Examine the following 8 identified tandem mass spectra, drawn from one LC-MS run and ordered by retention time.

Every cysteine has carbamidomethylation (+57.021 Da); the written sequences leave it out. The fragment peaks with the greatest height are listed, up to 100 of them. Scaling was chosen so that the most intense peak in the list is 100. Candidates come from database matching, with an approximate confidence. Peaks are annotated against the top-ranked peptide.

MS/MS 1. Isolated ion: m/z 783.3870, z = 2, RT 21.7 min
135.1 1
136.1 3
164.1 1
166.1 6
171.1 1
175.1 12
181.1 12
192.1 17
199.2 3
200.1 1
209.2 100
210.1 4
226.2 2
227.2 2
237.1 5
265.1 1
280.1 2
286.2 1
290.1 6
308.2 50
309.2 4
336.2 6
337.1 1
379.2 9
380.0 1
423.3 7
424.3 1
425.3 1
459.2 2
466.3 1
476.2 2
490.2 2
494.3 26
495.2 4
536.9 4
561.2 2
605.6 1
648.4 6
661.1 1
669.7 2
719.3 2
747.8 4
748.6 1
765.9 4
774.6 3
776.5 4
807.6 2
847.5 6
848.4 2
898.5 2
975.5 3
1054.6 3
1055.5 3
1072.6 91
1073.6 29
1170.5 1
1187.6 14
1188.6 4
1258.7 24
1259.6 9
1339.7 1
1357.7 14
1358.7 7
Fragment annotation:
175.1	y1
181.1	a2
192.1	b2-NH3
209.2	b2
308.2	b3
379.2	b4
476.2	b5-H2O
490.2	y4
494.3	b5
495.2	b5 iso1
536.9	y10 2+
561.2	y5
648.4	y6
747.8	y14 2+
774.6	prec-H2O 2+
776.5	y7
847.5	y8
848.4	y8 iso1
975.5	y9
1054.6	y10-H2O
1072.6	y10
1073.6	y10 iso1
1187.6	y11
1188.6	y11 iso1
1258.7	y12
1357.7	y13
1358.7	y13 iso1
Top candidate: AHVADPQAQSATVDR
Estimated confidence: confident
Mods: none | Chemical formula: C64H104N22O24 | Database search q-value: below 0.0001

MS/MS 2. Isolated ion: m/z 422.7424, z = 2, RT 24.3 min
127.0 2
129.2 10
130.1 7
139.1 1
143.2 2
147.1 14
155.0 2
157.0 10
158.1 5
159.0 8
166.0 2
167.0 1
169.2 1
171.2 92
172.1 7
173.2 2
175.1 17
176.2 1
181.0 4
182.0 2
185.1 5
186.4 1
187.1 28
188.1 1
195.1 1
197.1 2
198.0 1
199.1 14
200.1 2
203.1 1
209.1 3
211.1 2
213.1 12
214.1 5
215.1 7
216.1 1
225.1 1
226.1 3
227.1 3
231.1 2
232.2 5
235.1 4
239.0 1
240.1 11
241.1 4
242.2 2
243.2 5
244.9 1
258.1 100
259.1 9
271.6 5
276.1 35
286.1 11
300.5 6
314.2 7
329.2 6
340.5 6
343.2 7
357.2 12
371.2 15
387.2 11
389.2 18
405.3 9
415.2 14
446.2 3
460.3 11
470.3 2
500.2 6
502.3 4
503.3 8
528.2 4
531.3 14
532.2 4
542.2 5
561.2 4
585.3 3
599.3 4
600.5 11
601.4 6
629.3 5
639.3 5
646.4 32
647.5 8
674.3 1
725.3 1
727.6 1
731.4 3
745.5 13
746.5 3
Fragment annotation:
129.2	y1-H2O
147.1	y1
171.2	a2
199.1	b2
258.1	y2-H2O
276.1	y2
286.1	a3
314.2	b3
357.2	a4
371.2	y3-H2O
389.2	y3
460.3	y4
531.3	y5
532.2	y5 iso1
629.3	y6-NH3
646.4	y6
647.5	y6 iso1
745.5	y7
746.5	y7 iso1
Top candidate: VVDAAIEK
Estimated confidence: confident
Mods: none | Chemical formula: C37H65N9O13 | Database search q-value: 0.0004

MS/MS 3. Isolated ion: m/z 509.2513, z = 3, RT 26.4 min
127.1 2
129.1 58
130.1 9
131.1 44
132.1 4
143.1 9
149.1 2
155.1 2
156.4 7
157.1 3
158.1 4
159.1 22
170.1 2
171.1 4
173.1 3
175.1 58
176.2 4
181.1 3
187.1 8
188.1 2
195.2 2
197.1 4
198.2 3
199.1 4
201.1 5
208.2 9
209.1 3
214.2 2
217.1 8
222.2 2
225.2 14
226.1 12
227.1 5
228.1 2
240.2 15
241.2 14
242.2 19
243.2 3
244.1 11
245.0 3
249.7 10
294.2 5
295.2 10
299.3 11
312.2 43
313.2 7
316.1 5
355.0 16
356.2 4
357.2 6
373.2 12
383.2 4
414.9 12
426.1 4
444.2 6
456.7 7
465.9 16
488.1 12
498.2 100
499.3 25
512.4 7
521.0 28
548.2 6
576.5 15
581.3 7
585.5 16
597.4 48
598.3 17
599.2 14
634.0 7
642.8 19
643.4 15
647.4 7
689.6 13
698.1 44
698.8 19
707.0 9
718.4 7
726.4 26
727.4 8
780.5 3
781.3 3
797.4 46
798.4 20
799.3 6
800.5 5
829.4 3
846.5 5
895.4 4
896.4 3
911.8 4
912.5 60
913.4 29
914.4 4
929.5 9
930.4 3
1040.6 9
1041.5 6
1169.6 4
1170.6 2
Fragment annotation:
158.1	y1-NH3
159.1	imm(W)
175.1	y1
214.2	a2
225.2	b2-NH3
242.2	b2
249.7	y3 2+
294.2	y2-H2O
295.2	y2-NH3
312.2	y2
357.2	b3
498.2	y3
499.3	y3 iso1
521.0	y8 2+
576.5	y9-H2O 2+
585.5	y9 2+
597.4	y4
598.3	y4 iso1
642.8	y10 2+
707.0	y11 2+
726.4	y5
727.4	y5 iso1
797.4	y6
798.4	y6 iso1
895.4	y7-NH3
912.5	y7
913.4	y7 iso1
929.5	b8
930.4	b8 iso1
1040.6	y8
1041.5	y8 iso1
1169.6	y9
1170.6	y9 iso1
Top candidate: LQDEKDAEVWHR
Estimated confidence: confident
Mods: none | Chemical formula: C66H100N20O22 | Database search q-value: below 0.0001

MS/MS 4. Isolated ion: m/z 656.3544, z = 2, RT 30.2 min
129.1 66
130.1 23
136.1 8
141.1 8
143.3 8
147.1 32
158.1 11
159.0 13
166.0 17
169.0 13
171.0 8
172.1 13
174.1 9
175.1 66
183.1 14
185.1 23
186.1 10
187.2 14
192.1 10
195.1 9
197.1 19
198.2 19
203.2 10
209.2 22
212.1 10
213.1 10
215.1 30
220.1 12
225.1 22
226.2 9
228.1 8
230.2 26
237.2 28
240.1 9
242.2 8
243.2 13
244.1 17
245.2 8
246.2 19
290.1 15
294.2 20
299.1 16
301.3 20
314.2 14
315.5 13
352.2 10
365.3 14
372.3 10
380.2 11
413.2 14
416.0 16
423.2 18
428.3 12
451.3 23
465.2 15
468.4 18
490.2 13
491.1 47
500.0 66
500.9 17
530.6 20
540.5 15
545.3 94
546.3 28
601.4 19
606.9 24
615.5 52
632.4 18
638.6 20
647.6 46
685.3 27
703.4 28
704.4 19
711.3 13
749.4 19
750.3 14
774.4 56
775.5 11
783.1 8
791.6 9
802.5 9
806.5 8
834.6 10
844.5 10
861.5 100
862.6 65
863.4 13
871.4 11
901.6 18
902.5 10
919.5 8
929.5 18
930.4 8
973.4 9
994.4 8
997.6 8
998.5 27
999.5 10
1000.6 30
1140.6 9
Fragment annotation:
175.1	y1
187.2	a2
197.1	b2-H2O
215.1	b2
314.2	b3
352.2	y7 2+
423.2	a4
451.3	b4
500.0	y10 2+
606.9	y12 2+
632.4	y6
647.6	prec-H2O 2+
685.3	y7-H2O
703.4	y7
774.4	y8
775.5	y8 iso1
844.5	y9-NH3
861.5	y9
862.6	y9 iso1
998.5	y10
999.5	y10 iso1
Top candidate: VDVHSAAATTALR
Estimated confidence: confident
Mods: none | Chemical formula: C55H94N18O19 | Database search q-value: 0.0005

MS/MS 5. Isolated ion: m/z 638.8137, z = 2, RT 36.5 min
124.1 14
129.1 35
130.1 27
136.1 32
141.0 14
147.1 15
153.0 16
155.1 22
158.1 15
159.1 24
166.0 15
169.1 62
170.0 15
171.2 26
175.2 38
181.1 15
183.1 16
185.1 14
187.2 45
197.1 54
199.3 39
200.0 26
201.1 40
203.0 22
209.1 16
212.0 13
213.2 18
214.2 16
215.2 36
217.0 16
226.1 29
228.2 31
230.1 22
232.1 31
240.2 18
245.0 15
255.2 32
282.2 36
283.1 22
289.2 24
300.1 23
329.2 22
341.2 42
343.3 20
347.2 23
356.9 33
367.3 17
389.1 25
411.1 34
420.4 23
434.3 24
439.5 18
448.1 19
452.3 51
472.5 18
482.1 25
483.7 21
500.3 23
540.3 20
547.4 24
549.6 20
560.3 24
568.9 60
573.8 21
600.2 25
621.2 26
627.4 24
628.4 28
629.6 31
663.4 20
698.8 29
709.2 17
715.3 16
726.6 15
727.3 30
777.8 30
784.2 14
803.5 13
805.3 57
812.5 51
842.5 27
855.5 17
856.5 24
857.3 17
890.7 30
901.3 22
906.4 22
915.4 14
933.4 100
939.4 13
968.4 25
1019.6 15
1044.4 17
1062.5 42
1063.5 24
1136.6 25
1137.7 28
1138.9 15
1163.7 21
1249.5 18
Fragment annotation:
158.1	y1-NH3
175.2	y1
187.2	a2
197.1	b2-H2O
215.2	b2
434.3	y3
629.6	prec-H2O 2+
805.3	y6
915.4	y8-H2O
933.4	y8
1062.5	y9
1063.5	y9 iso1
1163.7	y10
Top candidate: ITEGAEEIQMR
Estimated confidence: confident
Mods: none | Chemical formula: C52H89N15O20S | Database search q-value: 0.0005

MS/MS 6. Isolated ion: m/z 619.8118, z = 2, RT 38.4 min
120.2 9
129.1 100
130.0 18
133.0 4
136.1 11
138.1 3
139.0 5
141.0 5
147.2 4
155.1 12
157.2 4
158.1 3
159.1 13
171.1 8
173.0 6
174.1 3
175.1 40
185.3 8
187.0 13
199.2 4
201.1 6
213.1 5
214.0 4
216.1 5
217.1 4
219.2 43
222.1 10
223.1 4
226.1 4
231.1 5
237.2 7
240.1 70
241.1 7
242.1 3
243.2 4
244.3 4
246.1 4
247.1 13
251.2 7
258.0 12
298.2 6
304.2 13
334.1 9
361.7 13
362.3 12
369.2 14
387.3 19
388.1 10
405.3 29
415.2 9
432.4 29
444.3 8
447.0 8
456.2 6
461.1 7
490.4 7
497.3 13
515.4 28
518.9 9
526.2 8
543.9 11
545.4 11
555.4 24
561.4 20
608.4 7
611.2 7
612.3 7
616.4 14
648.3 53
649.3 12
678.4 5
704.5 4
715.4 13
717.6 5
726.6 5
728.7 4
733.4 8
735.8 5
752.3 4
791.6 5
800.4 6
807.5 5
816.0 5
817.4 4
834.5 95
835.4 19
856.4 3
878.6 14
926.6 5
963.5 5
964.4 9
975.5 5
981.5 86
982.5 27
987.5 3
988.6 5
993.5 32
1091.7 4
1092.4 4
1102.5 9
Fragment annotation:
120.2	imm(F)
157.2	y1-H2O
159.1	imm(W)
175.1	y1
240.1	b2-H2O
387.3	b3-H2O
405.3	b3
415.2	y4-NH3
432.4	y4
555.4	y9 2+
561.4	y5
648.3	y6
649.3	y6 iso1
678.4	b5
807.5	b6
834.5	y7
835.4	y7 iso1
963.5	y8-H2O
981.5	y8
982.5	y8 iso1
1091.7	y9-H2O
Top candidate: EKFWSEGSLR
Estimated confidence: confident
Mods: none | Chemical formula: C56H83N15O17 | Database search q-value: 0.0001

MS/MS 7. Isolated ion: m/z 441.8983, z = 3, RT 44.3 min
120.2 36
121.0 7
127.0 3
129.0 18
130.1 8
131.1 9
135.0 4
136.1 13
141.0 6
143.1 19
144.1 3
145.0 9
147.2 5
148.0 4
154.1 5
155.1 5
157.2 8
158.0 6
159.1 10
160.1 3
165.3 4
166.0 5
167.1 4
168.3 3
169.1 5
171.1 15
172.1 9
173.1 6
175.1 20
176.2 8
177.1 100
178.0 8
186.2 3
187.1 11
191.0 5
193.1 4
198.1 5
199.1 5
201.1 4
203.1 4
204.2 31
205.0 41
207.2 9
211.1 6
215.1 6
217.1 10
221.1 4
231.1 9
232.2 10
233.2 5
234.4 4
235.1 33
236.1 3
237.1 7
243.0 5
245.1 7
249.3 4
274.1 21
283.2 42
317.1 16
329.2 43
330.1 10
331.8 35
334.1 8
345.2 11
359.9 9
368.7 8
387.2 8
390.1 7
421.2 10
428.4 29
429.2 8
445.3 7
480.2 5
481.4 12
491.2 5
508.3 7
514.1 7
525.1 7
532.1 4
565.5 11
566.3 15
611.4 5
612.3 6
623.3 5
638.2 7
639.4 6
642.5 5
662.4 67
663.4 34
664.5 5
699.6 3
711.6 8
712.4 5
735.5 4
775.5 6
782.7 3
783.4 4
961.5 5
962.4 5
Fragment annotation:
120.2	imm(F)
175.1	y1
177.1	a2
187.1	b2-H2O
205.0	b2
232.2	y2
283.2	y5 2+
329.2	y3
331.8	y6 2+ or b7 2+
345.2	b4-H2O
428.4	y4
429.2	y4 iso1
481.4	y9 2+
565.5	y5
566.3	b12-H2O 2+
662.4	y6 or b7
775.5	y7
961.5	y9
Top candidate: GFASGELPHVPGR
Estimated confidence: confident
Mods: none | Chemical formula: C59H90N18O17 | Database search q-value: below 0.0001

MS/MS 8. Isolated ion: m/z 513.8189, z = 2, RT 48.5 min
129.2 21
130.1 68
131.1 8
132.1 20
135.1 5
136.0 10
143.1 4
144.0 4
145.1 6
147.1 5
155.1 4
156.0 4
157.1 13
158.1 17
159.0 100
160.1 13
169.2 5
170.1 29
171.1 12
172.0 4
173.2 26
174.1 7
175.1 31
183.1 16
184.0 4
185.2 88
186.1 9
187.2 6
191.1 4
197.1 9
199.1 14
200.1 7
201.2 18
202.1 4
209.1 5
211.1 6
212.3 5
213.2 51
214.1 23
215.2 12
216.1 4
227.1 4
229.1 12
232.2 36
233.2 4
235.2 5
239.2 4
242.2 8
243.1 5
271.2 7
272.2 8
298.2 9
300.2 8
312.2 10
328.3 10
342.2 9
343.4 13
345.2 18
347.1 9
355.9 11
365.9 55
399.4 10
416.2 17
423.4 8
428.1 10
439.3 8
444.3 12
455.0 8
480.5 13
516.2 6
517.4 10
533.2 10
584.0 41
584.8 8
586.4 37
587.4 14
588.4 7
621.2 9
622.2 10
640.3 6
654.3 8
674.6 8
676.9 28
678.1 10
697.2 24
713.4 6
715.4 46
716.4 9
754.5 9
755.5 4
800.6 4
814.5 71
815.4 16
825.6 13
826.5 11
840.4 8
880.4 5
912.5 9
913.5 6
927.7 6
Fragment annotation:
157.1	y1-H2O
158.1	y1-NH3
175.1	y1
185.2	a2
213.2	b2
232.2	y2
312.2	b3
345.2	y3
444.3	y4
586.4	y6
587.4	y6 iso1
715.4	y7
716.4	y7 iso1
814.5	y8
815.4	y8 iso1
927.7	y9
Top candidate: VIVEAAVIGR
Estimated confidence: confident
Mods: none | Chemical formula: C46H83N13O13 | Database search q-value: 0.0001

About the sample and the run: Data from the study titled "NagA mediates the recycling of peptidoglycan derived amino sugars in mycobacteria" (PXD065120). Derived from Mycolicibacterium smegmatis. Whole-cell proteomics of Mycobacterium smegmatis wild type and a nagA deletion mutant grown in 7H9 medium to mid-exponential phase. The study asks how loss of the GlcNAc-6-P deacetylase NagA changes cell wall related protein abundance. Conditions of this sample: material: whole cells; medium: Middlebrook 7H9; time: mid-exponential phase (OD600 0.8); genotype: nagA deletion mutant. Enzyme: trypsin. Instrument for these spectra: Orbitrap Fusion. Low-resolution MS/MS; allow 0.5 m/z on fragment masses.